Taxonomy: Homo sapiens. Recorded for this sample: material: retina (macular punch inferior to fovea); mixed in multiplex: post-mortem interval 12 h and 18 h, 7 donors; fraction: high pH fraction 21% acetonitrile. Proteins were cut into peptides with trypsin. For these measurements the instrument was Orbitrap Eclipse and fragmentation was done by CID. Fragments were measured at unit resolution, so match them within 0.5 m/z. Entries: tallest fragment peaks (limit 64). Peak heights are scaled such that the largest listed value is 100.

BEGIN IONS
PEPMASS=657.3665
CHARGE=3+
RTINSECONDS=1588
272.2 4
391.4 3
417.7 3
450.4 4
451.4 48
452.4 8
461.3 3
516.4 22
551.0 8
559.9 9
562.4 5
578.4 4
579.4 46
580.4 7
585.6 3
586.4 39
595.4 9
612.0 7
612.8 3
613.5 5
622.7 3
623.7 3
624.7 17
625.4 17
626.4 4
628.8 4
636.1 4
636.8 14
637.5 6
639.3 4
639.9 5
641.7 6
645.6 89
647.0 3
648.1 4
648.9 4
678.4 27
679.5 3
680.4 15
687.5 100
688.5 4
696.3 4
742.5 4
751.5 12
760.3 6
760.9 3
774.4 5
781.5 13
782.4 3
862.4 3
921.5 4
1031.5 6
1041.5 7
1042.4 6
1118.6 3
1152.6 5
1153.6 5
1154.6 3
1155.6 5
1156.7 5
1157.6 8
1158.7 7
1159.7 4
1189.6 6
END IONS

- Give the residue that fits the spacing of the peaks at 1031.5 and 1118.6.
  Subtraction gives 87.1, which matches the residue mass of serine (S) (87.0).

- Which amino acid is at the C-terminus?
  Lysine [K].

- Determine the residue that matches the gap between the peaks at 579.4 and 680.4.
  The interval measures 101.0 and matches threonine (T), residue mass 101.0.

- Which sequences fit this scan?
  (+304.21)-AAAQQQESATTQK(+304.21) [very strong]

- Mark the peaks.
  y1 (451.4), y1 M+1 (452.4), b7++ (516.4), b8++ (559.9), y2-NH3 (562.4), y2 (579.4), y2 M+1 (580.4), b9-H2O++ (586.4), b9++ (595.4), b10-H2O++ (636.8), b10++ (645.6), y3 (680.4), b11-H2O++ (687.5), b12-H2O++ (751.5), b5 (774.4), y4 (781.5), y4 M+1 (782.4), b7 (1031.5), b8 (1118.6), b9 (1189.6)

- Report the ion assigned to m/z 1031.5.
  At m/z 1031.5 the ion is b7, which denotes the first 7 residues (AAAQQQE), charge 1+.

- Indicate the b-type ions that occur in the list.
  b5, b7, b8, b9 and b10.